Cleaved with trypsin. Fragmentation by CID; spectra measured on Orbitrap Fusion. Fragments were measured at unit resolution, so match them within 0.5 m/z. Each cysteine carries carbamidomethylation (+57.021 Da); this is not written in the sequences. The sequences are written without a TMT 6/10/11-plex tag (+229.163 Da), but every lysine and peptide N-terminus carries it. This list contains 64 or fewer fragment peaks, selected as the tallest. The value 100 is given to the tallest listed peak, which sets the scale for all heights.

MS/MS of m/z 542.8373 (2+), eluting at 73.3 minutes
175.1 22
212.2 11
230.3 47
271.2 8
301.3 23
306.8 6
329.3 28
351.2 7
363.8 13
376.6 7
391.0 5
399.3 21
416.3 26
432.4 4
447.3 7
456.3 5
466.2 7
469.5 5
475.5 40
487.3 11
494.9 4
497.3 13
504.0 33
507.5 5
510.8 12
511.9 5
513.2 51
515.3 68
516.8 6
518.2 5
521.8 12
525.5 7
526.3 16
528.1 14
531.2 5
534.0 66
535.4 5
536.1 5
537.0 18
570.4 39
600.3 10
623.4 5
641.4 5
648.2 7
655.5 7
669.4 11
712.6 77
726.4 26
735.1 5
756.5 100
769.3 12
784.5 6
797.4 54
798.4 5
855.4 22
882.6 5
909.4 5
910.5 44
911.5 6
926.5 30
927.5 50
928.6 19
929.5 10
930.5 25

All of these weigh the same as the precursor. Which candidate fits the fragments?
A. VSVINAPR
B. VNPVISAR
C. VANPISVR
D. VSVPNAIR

Option D: VSVPNAIR. In terms of matched b and y ions, the counts are 8 for A, 4 for B, 4 for C and 10 for D.

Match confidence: high
Assigned peaks:
175.1  y1+
271.2  y2-NH3+
301.3  a1+
329.3  b1+
416.3  b2+
456.3  y4-NH3+
487.3  a3+
497.3  b3-H2O+
515.3  b3+
534.0  precursor-H2O++
570.4  y5+
669.4  y6+
726.4  b5+
756.5  y7+
797.4  b6+
798.4  b6+ isotope
882.6  a7+
910.5  b7+
911.5  b7+ isotope